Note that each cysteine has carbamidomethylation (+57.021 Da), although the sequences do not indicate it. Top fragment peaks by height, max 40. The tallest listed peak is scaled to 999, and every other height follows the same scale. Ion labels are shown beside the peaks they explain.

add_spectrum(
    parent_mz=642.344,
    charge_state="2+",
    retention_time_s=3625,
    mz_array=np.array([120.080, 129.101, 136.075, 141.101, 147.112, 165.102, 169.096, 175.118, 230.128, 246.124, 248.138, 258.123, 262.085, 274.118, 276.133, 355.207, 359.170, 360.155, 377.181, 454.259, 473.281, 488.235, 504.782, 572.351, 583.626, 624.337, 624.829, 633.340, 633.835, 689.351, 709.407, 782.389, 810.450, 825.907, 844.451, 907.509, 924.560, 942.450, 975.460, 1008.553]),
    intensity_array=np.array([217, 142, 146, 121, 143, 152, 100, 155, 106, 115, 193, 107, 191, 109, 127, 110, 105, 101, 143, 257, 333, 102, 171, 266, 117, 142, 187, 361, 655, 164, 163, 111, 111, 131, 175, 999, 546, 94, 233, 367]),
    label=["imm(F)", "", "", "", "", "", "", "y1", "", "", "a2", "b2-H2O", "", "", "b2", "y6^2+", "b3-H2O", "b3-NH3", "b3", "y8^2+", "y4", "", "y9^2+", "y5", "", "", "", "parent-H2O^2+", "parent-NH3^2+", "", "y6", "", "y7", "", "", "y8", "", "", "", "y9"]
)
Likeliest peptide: QFTPTHVGLQR
Confidence: confident
Competing matches: nothing close
Modifications: none; Elemental formula: C57H90N18O16; Explained intensity: 60%; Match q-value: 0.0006; Protein match: Protein 4.2 (EPB42, P16452); Protein positions: 653-663; Taxon: Homo sapiens; Termini: one end was not made by the enzyme; Stretches of unproven order: Q1-F2, G8-Q10

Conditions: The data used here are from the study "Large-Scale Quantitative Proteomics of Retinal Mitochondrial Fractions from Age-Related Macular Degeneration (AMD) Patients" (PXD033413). In terms of species, the sample is from Homo sapiens. Conditions of this sample: material: retinal pigment epithelium, organelle-enriched fraction; clinical group: early AMD (Minnesota Grading System stage 2). Cleavage enzyme: trypsin. Mass spectrometer used: Orbitrap Fusion Lumos.